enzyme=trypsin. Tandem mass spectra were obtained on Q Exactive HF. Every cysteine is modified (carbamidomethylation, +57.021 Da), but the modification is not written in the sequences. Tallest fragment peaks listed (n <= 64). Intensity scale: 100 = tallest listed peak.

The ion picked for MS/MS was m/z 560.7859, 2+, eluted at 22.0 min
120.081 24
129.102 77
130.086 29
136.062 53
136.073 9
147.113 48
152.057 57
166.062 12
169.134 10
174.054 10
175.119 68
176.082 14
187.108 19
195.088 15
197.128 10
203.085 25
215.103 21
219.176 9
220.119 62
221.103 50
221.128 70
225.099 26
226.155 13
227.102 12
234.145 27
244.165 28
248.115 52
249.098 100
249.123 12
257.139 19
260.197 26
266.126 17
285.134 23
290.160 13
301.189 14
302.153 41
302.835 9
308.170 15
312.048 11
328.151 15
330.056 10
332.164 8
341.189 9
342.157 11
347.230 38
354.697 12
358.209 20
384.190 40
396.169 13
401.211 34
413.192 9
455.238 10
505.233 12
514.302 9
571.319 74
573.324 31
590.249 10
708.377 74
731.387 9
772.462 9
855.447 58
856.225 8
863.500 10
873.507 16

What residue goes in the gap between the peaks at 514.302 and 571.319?
Taking the difference yields 57.017, in agreement with glycine (G), residue mass 57.021.

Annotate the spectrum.
- imm. F, 120.081
- y1, 175.119
- b2-H2O, 248.115
- b2-NH3, 249.098
- b2, 266.126
- int HGL, 308.170
- int FHG, 342.157
- y6 2+, 354.697
- y3-NH3, 384.190
- b3-NH3, 396.169
- y3, 401.211
- b3, 413.192
- int FHGL, 455.238
- y4, 514.302
- y5, 571.319
- b5-NH3, 590.249
- y6, 708.377
- y7, 855.447

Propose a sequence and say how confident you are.
#1 QHFHGLPER (prob. 99%)

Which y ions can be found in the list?
y1, y3, y4, y5, y6 and y7.

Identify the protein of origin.
Glutamate synthase [NADPH] large chain (gltB, B4EXM7, Proteus mirabilis), residues 1126 to 1134.

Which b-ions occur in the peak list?
b2 and b3.